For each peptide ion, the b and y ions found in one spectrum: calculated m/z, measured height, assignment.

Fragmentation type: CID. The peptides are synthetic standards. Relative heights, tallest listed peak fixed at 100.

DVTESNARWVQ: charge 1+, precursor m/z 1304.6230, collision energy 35
432.224	1	y3
445.193	1	b4
532.225	1	b5
588.325	1	y4
646.268	1	b6
659.362	3	y5
717.305	3	b7
773.405	2	y6
860.437	31	y7
873.406	17	b8
989.480	3	y8
1059.485	10	b9
1090.528	4	y9
1158.554	27	b10
1189.596	100	y10

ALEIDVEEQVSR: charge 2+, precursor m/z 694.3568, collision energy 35
262.151	29	y2
314.171	24	b3
361.219	19	y3
374.185	1	y6 2+
423.719	1	y7 2+
427.255	16	b4
481.233	1	y8 2+
489.278	28	y4
537.775	2	y9 2+
542.282	19	b5
602.296	35	y10 2+
618.321	44	y5
641.350	44	b6
658.838	3	y11 2+
747.363	93	y6
770.393	23	b7
846.432	41	y7
899.436	17	b8
961.458	100	y8
1027.494	19	b9
1074.543	54	y9
1126.563	53	b10
1203.585	20	y10
1213.595	25	b11

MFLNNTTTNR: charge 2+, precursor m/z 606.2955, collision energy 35
175.119	1	y1
279.116	50	b2
289.162	8	y2
390.210	23	y3
392.200	28	b3
410.699	1	y7 2+
467.241	41	y8 2+
491.257	45	y4
506.243	15	b4
540.775	32	y9 2+
592.305	37	y5
620.286	9	b5
706.348	44	y6
721.334	7	b6
820.391	91	y7
822.381	4	b7
923.429	2	b8
933.475	100	y8
1037.472	3	b9
1080.543	9	y9

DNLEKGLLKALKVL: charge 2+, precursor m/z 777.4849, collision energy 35
230.077	2	b2
231.170	1	y2
343.161	3	b3
359.265	4	y3
442.248	1	b8 2+
449.328	1	y8 2+
472.204	6	b4
472.349	6	y4
506.295	1	b9 2+
541.814	3	b10 2+
541.887	3	y10 2+
543.386	3	y5
598.356	5	b11 2+
600.299	2	b5
606.408	2	y11 2+
657.320	2	b6
662.403	34	b12 2+
662.950	19	y12 2+
671.481	6	y6
711.938	100	b13 2+
719.971	24	y13 2+
770.404	1	b7
784.565	2	y7
883.488	8	b8
897.650	2	y8
954.671	12	y9
1011.583	5	b9
1082.620	11	b10
1082.766	11	y10
1195.704	13	b11
1211.809	2	y11
1323.799	1	b12
1324.893	1	y12
1422.868	1	b13
1438.936	1	y13

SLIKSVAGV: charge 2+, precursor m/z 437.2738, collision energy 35
175.108	10	y2
201.123	37	b2
246.145	9	y3
265.171	1	b5 2+
314.207	12	b3
337.216	6	y7 2+
345.213	1	y4
350.224	1	b7 2+
378.734	5	b8 2+
393.758	2	y8 2+
432.245	1	y5
442.302	1	b4
529.334	1	b5
560.340	29	y6
628.403	11	b6
673.424	100	y7
699.440	23	b7
756.461	13	b8
786.508	1	y8